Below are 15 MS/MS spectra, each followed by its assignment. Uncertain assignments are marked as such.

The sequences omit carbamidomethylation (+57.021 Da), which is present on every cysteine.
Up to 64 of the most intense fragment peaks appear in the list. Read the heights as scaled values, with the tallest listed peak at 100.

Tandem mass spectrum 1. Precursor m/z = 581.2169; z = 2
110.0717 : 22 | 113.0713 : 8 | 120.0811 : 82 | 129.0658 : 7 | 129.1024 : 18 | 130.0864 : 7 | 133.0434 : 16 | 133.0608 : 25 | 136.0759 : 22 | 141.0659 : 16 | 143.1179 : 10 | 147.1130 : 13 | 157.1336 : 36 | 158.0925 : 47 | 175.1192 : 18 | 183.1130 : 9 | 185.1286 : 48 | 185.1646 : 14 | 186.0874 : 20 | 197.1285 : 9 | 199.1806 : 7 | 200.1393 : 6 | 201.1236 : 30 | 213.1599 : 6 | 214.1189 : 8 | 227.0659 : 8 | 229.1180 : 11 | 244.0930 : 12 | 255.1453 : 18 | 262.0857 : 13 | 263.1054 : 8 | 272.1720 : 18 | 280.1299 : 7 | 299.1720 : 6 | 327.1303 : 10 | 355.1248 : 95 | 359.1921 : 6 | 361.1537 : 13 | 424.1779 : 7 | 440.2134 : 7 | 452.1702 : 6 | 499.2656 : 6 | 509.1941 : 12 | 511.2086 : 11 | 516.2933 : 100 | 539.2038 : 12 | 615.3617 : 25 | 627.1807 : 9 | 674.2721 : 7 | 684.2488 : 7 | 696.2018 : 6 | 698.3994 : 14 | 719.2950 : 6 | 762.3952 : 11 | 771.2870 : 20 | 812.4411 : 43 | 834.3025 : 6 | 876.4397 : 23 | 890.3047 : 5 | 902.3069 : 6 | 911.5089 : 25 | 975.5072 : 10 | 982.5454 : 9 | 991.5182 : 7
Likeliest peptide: none found

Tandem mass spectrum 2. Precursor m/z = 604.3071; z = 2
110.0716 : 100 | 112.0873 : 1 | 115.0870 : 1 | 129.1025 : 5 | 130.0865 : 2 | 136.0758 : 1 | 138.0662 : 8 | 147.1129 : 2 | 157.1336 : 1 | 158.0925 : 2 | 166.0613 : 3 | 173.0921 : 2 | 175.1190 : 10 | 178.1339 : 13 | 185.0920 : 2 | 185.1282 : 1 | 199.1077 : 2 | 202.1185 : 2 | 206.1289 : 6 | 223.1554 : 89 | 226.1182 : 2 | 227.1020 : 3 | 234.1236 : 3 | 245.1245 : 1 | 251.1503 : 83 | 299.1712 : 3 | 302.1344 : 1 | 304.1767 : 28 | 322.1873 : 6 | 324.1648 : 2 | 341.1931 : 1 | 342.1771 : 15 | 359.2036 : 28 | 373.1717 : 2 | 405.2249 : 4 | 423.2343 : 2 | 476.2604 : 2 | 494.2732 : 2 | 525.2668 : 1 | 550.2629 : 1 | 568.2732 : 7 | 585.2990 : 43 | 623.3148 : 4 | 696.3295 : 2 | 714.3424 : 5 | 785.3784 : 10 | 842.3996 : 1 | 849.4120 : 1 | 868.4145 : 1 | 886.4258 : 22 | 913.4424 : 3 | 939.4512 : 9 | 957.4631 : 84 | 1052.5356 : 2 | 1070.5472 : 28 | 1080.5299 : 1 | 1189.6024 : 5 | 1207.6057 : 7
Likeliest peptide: HLTEQSHDLK [50%]; or HLTESQHDLK [10%]
Annotation for the leading candidate: 147.1129 y_1; 957.4631 y_8; 1070.5472 y_9; 251.1503 b_2; 696.3295 b_6; 129.1025 y_1-H2O; 130.0865 y_1-NH3; 494.2732 y_4-H2O; 939.4512 y_8-H2O; 1052.5356 y_9-H2O; 223.1554 a_2; 1207.6057 parent; 110.0716 Imm-H

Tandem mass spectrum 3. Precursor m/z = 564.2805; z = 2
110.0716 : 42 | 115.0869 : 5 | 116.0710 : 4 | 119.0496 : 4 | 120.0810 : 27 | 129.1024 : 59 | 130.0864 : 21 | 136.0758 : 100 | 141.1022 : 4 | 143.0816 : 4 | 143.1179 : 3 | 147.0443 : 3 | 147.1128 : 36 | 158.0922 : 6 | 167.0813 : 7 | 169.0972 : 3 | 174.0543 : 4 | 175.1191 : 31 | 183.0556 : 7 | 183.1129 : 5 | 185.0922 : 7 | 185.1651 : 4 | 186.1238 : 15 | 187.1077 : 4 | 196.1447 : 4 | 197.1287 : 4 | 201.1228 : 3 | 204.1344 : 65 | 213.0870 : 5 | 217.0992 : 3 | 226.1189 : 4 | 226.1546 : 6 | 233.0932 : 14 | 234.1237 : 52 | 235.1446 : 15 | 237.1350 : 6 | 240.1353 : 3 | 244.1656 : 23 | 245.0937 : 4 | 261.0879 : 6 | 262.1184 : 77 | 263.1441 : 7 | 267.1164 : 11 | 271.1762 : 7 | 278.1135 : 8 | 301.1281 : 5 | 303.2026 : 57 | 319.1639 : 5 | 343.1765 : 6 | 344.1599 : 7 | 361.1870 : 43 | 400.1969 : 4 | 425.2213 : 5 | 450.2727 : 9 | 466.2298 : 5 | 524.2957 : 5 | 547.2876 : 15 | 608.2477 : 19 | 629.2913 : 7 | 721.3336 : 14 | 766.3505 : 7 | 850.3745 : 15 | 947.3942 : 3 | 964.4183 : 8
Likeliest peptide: no reliable match

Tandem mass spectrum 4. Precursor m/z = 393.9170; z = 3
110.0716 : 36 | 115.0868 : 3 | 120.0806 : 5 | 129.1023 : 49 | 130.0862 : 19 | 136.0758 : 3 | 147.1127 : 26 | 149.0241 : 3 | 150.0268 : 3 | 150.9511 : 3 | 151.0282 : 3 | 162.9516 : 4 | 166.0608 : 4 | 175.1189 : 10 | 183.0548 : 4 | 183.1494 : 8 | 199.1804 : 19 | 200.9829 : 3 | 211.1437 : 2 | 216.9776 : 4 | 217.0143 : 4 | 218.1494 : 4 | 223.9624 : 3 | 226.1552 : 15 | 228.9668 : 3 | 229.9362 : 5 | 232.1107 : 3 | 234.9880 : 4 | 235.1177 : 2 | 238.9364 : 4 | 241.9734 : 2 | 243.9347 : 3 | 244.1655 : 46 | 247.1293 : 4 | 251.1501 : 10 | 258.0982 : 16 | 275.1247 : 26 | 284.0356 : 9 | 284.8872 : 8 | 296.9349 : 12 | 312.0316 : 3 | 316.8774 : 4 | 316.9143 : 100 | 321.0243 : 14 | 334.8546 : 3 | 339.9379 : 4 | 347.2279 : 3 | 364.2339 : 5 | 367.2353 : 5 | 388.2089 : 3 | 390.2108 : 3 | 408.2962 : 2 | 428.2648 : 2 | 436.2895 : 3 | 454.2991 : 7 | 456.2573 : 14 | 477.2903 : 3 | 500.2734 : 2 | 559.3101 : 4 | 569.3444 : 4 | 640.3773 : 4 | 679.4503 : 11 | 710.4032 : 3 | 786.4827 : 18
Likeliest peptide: LIHHPKPIPK [95%]
Chemical formula: C57H94N16O11
Bonds covered: 6 of 9
Annotation: 147.1127 y_1; 244.1655 y_2; 454.2991 y_4; 679.4503 y_6; 477.2903 y_8++; 364.2339 b_3; 251.1501 b_4++; 129.1023 y_1-H2O; 130.0862 y_1-NH3; 226.1552 y_2-H2O; 436.2895 y_4-H2O; 199.1804 a_2; 388.2089 internal IHH; 500.2734 internal HHPK; 110.0716 Imm-H

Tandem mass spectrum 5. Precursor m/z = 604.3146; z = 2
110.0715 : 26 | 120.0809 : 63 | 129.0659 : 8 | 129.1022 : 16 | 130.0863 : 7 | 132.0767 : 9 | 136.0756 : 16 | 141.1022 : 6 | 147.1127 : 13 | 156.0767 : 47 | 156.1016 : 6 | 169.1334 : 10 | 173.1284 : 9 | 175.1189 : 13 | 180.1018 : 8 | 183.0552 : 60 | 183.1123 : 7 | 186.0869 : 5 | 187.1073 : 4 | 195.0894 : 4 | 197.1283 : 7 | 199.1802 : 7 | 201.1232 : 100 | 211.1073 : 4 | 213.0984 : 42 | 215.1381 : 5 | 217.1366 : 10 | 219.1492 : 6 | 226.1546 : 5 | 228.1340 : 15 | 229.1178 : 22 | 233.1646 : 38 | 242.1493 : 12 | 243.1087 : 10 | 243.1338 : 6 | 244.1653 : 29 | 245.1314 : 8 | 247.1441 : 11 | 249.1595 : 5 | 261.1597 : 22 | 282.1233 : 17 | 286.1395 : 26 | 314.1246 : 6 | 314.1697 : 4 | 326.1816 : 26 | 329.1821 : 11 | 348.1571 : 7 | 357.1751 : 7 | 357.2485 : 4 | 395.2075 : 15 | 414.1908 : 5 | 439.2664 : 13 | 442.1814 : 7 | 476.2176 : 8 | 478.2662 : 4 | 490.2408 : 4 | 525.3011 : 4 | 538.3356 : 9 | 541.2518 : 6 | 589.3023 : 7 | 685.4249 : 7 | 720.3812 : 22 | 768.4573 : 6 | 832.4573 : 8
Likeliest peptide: LDMKTLTEEK [55%]
Annotation: 147.1127 y_1; 720.3812 y_6; 229.1178 b_2; 589.3023 b_5; 129.1022 y_1-H2O; 130.0863 y_1-NH3; 211.1073 b_2-H2O; 201.1232 a_2

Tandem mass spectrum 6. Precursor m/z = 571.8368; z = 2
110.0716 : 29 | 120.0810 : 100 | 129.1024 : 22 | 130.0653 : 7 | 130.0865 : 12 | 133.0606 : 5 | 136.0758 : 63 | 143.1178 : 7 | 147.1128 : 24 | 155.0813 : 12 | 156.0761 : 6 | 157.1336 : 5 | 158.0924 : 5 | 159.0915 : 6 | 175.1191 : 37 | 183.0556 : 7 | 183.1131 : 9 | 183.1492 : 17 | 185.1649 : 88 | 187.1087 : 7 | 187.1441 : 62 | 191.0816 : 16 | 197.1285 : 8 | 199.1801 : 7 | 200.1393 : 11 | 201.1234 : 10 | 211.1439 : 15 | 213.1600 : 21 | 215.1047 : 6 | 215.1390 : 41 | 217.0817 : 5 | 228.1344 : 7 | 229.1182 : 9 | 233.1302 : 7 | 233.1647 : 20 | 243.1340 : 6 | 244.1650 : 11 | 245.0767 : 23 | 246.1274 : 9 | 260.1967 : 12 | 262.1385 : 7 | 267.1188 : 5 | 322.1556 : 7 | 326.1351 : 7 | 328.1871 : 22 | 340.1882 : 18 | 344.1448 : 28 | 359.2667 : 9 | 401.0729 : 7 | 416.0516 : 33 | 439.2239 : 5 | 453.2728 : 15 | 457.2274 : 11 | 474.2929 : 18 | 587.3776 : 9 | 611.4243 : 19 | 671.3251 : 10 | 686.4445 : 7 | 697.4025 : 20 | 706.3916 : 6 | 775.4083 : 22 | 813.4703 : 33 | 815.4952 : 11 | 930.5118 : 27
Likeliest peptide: unknown

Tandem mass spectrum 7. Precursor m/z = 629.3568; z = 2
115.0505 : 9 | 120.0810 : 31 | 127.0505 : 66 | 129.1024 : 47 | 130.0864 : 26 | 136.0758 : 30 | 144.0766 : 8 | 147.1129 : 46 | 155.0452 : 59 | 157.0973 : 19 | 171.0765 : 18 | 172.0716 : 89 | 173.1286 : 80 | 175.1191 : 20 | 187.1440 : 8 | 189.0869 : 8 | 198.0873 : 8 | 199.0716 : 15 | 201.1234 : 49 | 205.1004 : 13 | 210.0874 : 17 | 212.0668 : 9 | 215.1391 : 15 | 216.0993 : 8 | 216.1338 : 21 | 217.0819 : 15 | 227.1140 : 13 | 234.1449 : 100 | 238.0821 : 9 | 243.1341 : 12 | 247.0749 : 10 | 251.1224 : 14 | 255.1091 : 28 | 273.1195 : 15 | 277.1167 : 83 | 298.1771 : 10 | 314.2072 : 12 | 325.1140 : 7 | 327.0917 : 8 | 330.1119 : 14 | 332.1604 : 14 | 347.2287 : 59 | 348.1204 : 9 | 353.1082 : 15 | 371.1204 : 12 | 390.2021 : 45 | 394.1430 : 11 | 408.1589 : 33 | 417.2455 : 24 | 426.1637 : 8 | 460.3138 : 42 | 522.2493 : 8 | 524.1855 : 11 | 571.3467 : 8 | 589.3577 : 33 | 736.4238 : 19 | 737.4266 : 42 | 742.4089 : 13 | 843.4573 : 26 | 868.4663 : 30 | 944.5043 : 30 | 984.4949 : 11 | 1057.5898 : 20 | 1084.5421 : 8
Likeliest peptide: SILTTLPDLER [90%]
Chemical formula: C55H96N14O19
Bonds covered: 6 of 10
Annotation: 175.1191 y_1; 417.2455 y_3; 742.4089 y_6; 843.4573 y_7; 944.5043 y_8; 1057.5898 y_9; 201.1234 b_2; 314.2072 b_3; 173.1286 a_2

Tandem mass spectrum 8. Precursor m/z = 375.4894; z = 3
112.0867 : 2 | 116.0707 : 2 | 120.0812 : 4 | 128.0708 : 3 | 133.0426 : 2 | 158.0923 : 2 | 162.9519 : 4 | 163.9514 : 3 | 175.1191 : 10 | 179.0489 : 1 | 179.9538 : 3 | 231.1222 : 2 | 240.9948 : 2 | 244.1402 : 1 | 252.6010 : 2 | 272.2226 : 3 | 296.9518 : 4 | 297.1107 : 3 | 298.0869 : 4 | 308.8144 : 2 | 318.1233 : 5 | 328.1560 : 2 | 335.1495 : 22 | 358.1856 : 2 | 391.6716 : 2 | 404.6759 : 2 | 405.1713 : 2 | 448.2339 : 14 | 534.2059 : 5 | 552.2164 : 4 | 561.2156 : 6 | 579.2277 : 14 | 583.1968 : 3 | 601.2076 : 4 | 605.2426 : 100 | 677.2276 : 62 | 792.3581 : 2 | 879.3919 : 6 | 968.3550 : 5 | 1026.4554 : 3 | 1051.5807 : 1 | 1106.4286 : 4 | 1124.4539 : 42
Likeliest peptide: no peptide assigned

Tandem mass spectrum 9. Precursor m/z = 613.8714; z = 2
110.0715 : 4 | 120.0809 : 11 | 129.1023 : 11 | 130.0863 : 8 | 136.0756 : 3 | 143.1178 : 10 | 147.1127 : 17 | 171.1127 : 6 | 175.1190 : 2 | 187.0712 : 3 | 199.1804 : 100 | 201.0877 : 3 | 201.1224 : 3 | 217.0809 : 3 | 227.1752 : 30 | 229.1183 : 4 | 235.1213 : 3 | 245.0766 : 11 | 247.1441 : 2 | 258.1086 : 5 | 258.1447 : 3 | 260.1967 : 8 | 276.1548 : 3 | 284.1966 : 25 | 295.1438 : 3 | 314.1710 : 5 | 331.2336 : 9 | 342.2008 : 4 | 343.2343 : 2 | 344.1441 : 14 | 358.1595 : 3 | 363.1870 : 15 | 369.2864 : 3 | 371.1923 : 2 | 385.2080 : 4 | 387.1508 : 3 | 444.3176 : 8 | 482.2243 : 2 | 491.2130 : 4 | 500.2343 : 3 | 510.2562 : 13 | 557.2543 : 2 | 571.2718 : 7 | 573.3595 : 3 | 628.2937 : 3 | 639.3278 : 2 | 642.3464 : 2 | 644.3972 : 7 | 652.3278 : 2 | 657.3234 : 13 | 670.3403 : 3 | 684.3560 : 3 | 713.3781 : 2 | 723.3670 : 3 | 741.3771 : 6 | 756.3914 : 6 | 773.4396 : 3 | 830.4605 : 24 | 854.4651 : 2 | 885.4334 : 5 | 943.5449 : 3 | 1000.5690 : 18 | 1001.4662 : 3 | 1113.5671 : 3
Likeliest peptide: not identified

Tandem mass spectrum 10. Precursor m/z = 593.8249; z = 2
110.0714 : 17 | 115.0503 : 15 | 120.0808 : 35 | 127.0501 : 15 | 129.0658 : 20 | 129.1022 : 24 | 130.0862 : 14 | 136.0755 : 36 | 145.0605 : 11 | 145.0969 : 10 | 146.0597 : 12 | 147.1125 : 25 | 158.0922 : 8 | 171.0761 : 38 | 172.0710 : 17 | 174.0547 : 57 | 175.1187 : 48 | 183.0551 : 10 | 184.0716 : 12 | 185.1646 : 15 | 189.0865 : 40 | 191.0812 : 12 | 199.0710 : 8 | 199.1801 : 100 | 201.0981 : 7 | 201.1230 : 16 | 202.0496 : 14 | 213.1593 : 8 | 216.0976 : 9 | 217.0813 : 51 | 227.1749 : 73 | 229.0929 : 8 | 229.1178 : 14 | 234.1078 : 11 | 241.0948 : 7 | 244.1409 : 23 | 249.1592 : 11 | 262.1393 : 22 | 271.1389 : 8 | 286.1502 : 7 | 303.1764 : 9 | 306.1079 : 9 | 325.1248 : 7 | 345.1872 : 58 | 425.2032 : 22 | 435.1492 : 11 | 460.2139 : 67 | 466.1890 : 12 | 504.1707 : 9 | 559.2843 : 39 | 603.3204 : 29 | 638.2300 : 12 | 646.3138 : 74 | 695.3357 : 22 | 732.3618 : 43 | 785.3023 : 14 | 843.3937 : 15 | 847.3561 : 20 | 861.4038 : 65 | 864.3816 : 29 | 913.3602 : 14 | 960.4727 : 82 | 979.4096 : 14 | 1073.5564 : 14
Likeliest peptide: IIQRCNVQR [30%]; or VLQISDLDQR [10%]
Annotation for the leading candidate: 175.1187 y_1; 303.1764 y_2; 960.4727 y_7; 1073.5564 y_8; 227.1749 b_2; 158.0922 y_1-NH3; 286.1502 y_2-NH3; 199.1801 a_2

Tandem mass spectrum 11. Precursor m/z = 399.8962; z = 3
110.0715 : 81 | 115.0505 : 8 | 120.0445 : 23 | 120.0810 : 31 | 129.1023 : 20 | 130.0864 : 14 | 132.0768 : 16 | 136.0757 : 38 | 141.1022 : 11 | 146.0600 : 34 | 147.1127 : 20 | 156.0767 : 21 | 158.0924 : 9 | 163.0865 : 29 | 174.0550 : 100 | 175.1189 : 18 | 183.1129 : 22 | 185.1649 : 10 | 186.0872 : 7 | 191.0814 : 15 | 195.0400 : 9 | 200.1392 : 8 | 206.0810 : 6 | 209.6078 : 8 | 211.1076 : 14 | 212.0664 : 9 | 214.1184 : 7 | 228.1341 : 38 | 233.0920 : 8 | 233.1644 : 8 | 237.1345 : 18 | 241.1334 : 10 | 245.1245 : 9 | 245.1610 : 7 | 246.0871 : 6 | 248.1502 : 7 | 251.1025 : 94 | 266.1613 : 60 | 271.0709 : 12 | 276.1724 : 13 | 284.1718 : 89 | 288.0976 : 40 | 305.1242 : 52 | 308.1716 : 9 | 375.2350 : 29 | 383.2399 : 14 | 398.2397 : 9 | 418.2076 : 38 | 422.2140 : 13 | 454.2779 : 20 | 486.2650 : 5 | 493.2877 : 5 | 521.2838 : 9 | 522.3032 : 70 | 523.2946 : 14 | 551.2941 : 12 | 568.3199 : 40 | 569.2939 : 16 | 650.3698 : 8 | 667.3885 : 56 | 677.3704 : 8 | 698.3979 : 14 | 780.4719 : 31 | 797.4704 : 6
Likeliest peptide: no reliable match

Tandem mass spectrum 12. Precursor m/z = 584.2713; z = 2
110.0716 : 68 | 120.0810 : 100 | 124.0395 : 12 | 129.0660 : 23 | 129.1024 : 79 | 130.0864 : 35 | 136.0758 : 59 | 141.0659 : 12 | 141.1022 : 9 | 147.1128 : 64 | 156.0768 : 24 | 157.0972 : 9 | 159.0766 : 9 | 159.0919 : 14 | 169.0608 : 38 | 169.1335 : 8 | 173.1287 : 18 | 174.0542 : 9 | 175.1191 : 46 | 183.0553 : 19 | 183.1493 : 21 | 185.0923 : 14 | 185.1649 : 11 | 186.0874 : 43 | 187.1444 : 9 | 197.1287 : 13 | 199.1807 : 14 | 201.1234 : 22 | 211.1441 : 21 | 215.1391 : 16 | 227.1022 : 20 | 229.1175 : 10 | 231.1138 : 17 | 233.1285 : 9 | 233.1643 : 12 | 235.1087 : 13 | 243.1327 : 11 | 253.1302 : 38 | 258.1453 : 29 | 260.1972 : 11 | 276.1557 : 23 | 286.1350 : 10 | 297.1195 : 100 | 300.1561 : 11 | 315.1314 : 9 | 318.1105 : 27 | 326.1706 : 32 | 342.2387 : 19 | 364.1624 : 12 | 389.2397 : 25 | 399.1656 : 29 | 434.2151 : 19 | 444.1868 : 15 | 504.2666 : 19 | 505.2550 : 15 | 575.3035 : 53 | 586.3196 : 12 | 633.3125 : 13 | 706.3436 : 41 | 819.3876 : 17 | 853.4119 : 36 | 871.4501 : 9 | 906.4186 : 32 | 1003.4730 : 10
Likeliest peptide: EGQFMADLEK [99%]
Chemical formula: C50H78N12O18S
Bonds covered: 7 of 9
Annotation: 147.1128 y_1; 276.1557 y_2; 389.2397 y_3; 504.2666 y_4; 575.3035 y_5; 706.3436 y_6; 853.4119 y_7; 315.1314 b_3; 129.1024 y_1-H2O; 130.0864 y_1-NH3; 258.1453 y_2-H2O; 169.0608 b_2-H2O; 297.1195 b_3-H2O; 444.1868 b_4-H2O; 159.0766 a_2; 300.1561 internal ADL; 318.1105 internal MAD; 120.0810 Imm-F

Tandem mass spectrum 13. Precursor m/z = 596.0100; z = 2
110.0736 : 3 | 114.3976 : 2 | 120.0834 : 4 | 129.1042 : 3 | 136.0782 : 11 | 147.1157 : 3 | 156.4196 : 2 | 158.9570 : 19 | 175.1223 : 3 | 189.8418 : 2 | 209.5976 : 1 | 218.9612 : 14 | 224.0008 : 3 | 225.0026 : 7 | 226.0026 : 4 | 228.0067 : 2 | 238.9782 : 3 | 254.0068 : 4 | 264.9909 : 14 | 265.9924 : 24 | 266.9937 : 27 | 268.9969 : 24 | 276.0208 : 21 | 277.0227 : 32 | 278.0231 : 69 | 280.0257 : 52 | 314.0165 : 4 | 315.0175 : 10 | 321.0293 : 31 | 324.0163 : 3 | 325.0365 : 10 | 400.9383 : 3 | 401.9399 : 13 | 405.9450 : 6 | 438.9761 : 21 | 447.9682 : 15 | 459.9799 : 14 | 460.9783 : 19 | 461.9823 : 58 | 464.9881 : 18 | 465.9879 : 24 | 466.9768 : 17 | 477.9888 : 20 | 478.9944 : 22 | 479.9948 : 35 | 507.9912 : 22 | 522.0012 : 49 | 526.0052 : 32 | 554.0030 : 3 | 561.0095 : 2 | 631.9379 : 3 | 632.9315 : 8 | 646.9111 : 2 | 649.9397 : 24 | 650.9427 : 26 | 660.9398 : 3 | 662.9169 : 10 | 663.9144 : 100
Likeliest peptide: unidentified

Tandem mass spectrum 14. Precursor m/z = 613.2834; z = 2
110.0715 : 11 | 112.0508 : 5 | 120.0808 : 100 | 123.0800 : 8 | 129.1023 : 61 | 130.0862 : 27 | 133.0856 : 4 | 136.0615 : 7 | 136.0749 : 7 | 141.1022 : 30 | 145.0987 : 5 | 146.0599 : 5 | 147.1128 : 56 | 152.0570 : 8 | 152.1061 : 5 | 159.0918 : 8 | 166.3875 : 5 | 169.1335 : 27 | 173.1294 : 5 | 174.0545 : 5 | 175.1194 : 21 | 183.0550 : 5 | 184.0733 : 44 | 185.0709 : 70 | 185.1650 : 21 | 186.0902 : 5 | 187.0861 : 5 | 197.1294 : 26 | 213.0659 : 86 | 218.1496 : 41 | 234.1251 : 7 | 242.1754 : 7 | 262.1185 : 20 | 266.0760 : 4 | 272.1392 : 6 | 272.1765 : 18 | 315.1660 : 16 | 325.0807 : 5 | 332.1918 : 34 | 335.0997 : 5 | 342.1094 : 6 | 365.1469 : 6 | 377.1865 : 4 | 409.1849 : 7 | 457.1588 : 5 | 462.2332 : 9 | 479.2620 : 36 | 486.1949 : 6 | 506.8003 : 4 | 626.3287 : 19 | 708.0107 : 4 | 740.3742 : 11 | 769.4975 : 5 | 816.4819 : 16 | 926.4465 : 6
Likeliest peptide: unknown

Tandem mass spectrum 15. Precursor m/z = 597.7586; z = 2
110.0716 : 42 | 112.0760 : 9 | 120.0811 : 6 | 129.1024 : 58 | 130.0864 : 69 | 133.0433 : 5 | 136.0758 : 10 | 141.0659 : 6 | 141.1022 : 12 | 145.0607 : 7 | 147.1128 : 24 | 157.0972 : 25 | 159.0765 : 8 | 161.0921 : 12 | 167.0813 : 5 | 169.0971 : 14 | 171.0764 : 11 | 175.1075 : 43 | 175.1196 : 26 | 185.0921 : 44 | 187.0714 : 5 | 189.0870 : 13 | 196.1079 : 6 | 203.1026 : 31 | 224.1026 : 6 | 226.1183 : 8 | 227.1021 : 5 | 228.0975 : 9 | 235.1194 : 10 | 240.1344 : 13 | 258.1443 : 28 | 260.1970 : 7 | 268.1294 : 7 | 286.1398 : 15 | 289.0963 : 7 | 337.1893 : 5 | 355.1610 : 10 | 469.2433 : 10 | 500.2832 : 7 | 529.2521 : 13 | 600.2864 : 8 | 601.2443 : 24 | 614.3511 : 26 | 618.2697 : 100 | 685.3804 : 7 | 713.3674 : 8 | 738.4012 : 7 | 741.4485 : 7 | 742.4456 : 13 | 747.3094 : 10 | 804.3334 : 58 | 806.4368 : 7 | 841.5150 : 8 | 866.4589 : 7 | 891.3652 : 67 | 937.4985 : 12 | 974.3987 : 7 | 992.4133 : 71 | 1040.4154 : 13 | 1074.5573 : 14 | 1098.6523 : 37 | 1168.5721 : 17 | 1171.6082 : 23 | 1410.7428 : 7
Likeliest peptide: no peptide assigned

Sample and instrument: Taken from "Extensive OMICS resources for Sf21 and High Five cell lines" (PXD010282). The study's record names Spodoptera frugiperda and Trichoplusia ni. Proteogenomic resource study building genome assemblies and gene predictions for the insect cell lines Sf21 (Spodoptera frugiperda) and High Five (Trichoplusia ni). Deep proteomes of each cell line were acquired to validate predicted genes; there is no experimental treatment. The protein sample was treated with trypsin for digestion. Fragments with a clear isotope pattern were recalculated as singly charged ions.